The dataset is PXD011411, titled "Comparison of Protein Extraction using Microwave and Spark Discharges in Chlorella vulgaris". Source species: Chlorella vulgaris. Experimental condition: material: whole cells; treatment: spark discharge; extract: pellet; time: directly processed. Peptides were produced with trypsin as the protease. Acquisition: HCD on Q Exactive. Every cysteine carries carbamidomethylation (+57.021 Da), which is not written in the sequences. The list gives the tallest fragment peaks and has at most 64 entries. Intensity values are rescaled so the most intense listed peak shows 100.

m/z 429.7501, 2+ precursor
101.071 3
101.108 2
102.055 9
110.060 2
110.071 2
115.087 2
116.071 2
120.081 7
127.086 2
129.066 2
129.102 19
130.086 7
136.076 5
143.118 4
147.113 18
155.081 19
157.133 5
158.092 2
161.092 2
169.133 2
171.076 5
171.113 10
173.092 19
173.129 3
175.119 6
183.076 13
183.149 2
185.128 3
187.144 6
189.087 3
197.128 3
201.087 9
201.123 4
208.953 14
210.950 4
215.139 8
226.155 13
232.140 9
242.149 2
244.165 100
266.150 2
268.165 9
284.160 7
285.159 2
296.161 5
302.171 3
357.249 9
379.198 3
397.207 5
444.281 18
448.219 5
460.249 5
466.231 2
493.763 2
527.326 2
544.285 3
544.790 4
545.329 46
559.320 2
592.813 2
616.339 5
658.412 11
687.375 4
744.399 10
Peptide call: EAITSLPK
P(correct): 99%
Molecular formula: C38H67N9O13 | Precursor error: -0.2 ppm | Backbone bonds with an ion: 6 of 7 | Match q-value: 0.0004 | Species: Chlorella vulgaris | Order taken from the database: E1-A2
Matched peaks: 101.108 Imm-K, 102.055 a1, 129.102 y1-18, 130.086 y1-17, 147.113 y1, 157.133 int AI-28, 161.092 int TS-28, 171.076 int TS-18, 173.092 a2, 173.129 int SL-28, 183.076 b2-18, 185.128 int AI, 187.144 int IT-28, 189.087 int TS, 197.128 int IT-18, 201.087 b2, 201.123 int SL, 215.139 int IT, 226.155 y2-18, 244.165 y2, 284.160 int ITS-18, 296.161 b3-18, 302.171 int ITS, 357.249 y3, 397.207 b4-18, 444.281 y4, 545.329 y5, 658.412 y6